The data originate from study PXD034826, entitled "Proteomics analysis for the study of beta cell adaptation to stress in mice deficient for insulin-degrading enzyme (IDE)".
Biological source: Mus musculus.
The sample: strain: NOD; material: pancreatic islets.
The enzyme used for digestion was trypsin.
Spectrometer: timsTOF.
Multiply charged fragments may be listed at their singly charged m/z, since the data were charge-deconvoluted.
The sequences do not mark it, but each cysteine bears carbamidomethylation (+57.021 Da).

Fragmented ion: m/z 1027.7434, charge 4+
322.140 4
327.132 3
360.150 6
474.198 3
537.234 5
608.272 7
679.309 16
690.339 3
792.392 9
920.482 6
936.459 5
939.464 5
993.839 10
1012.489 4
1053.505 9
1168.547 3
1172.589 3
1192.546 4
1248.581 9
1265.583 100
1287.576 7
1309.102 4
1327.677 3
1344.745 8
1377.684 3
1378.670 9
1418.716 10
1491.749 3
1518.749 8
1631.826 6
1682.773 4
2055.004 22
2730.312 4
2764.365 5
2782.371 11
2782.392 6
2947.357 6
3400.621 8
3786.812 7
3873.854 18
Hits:
- AYSGSQIDILIDQGKDDEFLSNGQLLPDNFIAACTEK + a sodium ion in place of a proton (+21.982 Da) (site open): 40%
Measured neutral mass: 4106.944 Da
Explained peaks: 322.14 -> b3 | 327.13 -> int(PDN) | 360.15 -> int(SGSQ) | 474.20 -> int(PDNF) | 537.23 -> y4 | 608.27 -> y5 | 679.31 -> y6 | 792.39 -> y7 | 939.46 -> y8 | 1053.51 -> y9 | 1168.55 -> y10 | 1265.58 -> y11 | 1309.10 -> b24(2+) | 1378.67 -> y12 | 1491.75 -> y13 | 2730.31 -> b25 | 2947.36 -> y26 | 3786.81 -> y34 | 3873.85 -> y35